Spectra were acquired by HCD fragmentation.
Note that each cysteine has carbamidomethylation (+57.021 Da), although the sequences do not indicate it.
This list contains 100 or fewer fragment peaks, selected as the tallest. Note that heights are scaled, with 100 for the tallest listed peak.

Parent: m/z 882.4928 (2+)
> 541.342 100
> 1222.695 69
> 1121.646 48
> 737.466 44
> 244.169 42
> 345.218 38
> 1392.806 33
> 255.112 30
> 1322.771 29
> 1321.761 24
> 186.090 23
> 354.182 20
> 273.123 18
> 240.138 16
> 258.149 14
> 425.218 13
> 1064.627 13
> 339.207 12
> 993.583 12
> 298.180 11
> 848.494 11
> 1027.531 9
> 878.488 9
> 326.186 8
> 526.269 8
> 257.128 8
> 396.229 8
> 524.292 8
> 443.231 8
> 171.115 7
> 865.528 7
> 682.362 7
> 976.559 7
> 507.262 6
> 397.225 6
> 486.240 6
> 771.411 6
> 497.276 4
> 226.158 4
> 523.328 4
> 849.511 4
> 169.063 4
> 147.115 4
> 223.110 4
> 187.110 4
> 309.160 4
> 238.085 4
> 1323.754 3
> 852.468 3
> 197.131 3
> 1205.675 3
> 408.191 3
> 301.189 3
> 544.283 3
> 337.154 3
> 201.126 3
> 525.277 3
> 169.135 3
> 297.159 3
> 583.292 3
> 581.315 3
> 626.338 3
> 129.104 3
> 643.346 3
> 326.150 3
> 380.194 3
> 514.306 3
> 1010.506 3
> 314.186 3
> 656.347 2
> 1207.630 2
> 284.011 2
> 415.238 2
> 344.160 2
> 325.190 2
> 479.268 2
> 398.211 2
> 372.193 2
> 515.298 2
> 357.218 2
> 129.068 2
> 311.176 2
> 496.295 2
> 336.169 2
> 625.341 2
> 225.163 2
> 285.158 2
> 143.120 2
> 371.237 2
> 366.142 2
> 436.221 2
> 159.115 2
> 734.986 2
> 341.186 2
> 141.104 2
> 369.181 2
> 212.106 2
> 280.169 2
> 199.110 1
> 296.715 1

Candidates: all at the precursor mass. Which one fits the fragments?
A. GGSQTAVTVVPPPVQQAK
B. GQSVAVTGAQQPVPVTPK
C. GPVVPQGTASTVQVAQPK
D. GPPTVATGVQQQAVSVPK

B
Ion types: b and y; matched: 1 for A, 19 for B, 3 for C and 2 for D.

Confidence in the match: 0.99
Peak annotations: 129.068 -> int. GA | 129.104 -> y1-18 | 143.120 -> int. VA-28 | 147.115 -> y1 | 159.115 -> int. SV-28 | 169.063 -> b2-17 | 169.135 -> int. PV-28 | 171.115 -> int. VA | 186.090 -> b2 | 187.110 -> int. SV | 197.131 -> int. PV | 199.110 -> int. TP | 201.126 -> int. VT | 226.158 -> y2-18 | 240.138 -> int. SVA-18 | 244.169 -> y2 | 255.112 -> b3-18 | 257.128 -> int. QQ | 258.149 -> int. SVA | 273.123 -> b3 | 280.169 -> int. PVT-18 | 298.180 -> int. PVT | 325.190 -> int. QPV | 345.218 -> y3 | 354.182 -> b4-18 | 357.218 -> int. SVAV | 371.237 -> int. VAVT | 372.193 -> b4 | 415.238 -> a5 | 425.218 -> b5-18 | 443.231 -> b5 | 523.328 -> y5-18 | 524.292 -> b6-18 | 525.277 -> b6-17 | 541.342 -> y5 | 625.341 -> b7-18 | 643.346 -> b7 | 682.362 -> b8-18 | 737.466 -> y7 | 771.411 -> b9 | 848.494 -> y8-17 | 865.528 -> y8 | 976.559 -> y9-17 | 993.583 -> y9 | 1010.506 -> b11-17 | 1027.531 -> b11 | 1064.627 -> y10 | 1121.646 -> y11 | 1205.675 -> y12-17 | 1222.695 -> y12 | 1321.761 -> y13 | 1322.771 -> y13 13C | 1392.806 -> y14